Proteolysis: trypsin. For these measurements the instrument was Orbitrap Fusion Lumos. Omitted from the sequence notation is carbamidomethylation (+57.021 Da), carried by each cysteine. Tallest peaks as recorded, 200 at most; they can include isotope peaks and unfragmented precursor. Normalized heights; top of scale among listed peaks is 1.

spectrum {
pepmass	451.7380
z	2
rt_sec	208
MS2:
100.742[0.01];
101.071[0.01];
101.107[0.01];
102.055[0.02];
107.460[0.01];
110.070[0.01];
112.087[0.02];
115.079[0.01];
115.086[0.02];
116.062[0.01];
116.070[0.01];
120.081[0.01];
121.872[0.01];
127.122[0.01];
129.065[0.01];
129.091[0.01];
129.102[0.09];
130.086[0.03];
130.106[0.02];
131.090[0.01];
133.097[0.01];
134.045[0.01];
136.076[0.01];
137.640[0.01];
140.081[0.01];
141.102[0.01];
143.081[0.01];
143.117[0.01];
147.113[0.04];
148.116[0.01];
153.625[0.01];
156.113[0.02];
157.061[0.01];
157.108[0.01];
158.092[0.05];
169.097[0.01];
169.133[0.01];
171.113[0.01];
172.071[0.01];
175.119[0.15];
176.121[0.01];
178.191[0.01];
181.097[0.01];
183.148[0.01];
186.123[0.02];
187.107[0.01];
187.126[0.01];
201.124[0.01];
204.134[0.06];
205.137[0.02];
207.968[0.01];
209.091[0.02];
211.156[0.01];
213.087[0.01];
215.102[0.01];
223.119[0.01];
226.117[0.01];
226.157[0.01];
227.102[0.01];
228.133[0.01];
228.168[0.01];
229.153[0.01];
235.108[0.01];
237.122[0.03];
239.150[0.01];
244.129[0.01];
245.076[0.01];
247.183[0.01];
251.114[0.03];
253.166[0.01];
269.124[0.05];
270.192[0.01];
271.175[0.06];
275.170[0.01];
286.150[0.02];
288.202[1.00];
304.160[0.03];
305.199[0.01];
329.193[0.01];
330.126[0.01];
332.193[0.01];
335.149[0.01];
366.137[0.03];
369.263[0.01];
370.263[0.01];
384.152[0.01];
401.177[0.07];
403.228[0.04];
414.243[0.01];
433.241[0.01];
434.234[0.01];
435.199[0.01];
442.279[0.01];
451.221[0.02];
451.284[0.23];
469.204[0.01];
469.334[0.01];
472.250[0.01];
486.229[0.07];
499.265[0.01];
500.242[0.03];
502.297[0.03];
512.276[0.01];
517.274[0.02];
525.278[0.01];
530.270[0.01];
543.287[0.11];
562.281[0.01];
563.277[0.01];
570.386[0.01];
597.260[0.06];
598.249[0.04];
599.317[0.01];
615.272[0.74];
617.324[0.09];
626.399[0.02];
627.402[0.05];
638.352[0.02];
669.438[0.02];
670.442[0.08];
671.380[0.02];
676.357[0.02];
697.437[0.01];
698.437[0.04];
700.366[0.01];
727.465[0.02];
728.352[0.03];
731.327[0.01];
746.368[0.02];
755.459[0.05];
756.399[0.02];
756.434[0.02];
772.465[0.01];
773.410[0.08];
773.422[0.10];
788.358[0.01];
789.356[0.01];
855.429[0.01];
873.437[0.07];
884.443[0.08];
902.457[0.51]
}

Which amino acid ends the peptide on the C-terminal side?
Arginine (R)

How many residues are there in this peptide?
7 residues.

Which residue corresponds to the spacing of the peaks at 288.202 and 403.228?
Delta = 115.026; match: aspartate (D) (residue mass 115.027).

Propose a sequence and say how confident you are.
{"ERDVDLR": "confident"}

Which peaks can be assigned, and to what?
a1: 102.055
immonium R-NH3: 112.087
y1-H2O: 157.108
y1-NH3: 158.092
y1: 175.119
y1 13C: 176.121
internal DV-CO: 187.107
internal DV: 215.102
b2-NH3: 269.124
y2-H2O: 270.192
y2-NH3: 271.175
b2: 286.150
y2: 288.202
internal DVD: 330.126
b3-NH3: 384.152
b3: 401.177
y3: 403.228
a4: 472.250
internal RDVD: 486.229
b4: 500.242
y4: 502.297
b5-H2O: 597.260
b5-NH3: 598.249
y5-H2O: 599.317
b5: 615.272
y5: 617.324
b6: 728.352
y6-NH3: 756.399
y6: 773.422

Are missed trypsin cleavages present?
Total missed: 1 (after R2).

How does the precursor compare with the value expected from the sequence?
The theoretical m/z is 451.7381, which gives an error of -0.3 ppm.

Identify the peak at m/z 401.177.
Peak at m/z 401.177, assigned b3: the first 3 residues (ERD), charge 1+.

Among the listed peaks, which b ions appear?
b2, b3, b4, b5 and b6.